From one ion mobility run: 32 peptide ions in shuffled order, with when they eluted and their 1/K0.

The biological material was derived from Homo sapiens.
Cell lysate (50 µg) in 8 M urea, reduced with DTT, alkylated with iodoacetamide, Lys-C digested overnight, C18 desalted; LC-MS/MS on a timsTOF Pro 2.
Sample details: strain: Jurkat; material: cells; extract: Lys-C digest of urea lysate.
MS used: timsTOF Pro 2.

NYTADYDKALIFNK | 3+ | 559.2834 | 41.5 min | 0.780
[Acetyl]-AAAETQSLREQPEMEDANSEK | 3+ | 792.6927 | 27.2 min | 0.992
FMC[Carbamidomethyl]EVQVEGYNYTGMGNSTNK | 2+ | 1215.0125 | 34.2 min | 1.229
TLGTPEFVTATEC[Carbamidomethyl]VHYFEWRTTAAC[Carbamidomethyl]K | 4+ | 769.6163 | 40.0 min | 0.961
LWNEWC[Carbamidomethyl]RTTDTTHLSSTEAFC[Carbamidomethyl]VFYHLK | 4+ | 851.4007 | 41.0 min | 1.038
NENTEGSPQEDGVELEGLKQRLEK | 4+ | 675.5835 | 30.7 min | 0.871
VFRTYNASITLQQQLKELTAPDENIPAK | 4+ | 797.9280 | 39.2 min | 1.018
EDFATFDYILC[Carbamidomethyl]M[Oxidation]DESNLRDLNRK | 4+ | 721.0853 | 43.0 min | 0.884
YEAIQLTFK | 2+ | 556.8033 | 35.3 min | 0.842
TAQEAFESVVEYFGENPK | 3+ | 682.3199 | 45.9 min | 0.901
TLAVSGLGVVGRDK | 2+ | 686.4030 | 29.2 min | 1.013
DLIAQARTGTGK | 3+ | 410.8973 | 22.2 min | 0.717
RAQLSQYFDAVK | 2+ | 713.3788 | 30.4 min | 0.989
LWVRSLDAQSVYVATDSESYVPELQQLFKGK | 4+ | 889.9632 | 46.6 min | 0.975
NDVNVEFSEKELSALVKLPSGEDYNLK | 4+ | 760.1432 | 42.7 min | 0.976
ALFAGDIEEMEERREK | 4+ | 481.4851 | 31.0 min | 0.720
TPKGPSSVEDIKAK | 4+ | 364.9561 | 18.3 min | 0.722
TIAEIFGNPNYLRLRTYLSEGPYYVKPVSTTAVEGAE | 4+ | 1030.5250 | 45.2 min | 1.074
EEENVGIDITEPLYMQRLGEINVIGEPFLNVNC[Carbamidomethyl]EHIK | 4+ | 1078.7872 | 48.1 min | 1.201
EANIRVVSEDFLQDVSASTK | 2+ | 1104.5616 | 40.9 min | 1.267
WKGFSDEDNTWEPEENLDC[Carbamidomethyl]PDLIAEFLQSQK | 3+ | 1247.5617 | 49.6 min | 1.093
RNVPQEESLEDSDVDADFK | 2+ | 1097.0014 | 28.2 min | 1.164
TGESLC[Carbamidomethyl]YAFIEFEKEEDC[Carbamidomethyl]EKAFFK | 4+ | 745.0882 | 43.9 min | 0.918
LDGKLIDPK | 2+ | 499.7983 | 22.6 min | 0.850
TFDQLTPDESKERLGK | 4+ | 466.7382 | 24.8 min | 0.711
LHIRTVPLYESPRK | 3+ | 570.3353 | 24.1 min | 0.842
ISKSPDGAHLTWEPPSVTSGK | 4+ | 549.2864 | 28.4 min | 0.858
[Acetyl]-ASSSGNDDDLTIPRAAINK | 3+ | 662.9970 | 30.9 min | 0.918
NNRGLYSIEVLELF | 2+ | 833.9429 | 50.9 min | 1.031
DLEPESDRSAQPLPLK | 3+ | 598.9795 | 28.4 min | 0.848
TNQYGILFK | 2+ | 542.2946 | 33.5 min | 0.841
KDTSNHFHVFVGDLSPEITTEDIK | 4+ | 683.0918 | 35.3 min | 0.931